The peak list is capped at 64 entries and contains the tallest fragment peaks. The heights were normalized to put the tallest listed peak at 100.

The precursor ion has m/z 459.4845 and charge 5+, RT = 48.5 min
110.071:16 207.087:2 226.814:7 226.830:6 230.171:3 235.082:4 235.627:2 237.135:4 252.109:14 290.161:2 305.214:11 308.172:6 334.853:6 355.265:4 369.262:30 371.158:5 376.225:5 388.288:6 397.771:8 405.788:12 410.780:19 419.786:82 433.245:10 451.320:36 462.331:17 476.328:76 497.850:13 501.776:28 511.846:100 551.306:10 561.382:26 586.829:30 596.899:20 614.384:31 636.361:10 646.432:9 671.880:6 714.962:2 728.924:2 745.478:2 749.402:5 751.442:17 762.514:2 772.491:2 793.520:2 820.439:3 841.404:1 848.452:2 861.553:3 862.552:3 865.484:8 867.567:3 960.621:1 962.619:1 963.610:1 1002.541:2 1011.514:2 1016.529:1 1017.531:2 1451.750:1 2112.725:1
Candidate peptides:
  (+304.21)-K(+304.21)TLAVAVHNHYK(+304.21): 0.99
Mods: a TMTpro tag on the N-terminus, a TMTpro tag on K1 and a TMTpro tag on K12; Molecular formula: C87[13C]21H176N22[15N]6O25; Monoisotopic mass: 2292.3888 Da; Mass error: -1.2 ppm; Explained intensity: 82%; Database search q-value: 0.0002; Protein match: ATP-dependent Clp protease ATP-binding subunit ClpX (clpX, Q6MH12); Residues: 83-94
Assigned peaks: imm H (110.07) | int(VH) (237.14) | int(HN) (252.11) | intact tag (305.21) | int(AVH) (308.17) | y5+++ (334.85) | b1++ (369.26) | y3++ (376.23) | b2-H2O++ (410.78) | b2++ (419.79) | y4++ (433.25) | y1+ (451.32) | b3++ (476.33) | y5++ (501.78) | b4++ (511.85) | y6++ (551.31) | b5++ (561.38) | y7++ (586.83) | b6++ (596.90) | y2+ (614.38) | y8++ (636.36) | b7++ (646.43) | y9++ (671.88) | b8++ (714.96) | y3+ (751.44) | y4-NH3+ (848.45) | y4+ (865.48) | y5+ (1002.54)

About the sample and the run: The sample material stems from Bdellovibrio bacteriovorus HD100. Sample conditions: strain: HD100 and K-12 MG1655; material: cell pellet; genotype: wild type; medium: Ca/HEPES buffer. The enzyme used for digestion was trypsin. What were the spectra measured on? Orbitrap Fusion Lumos.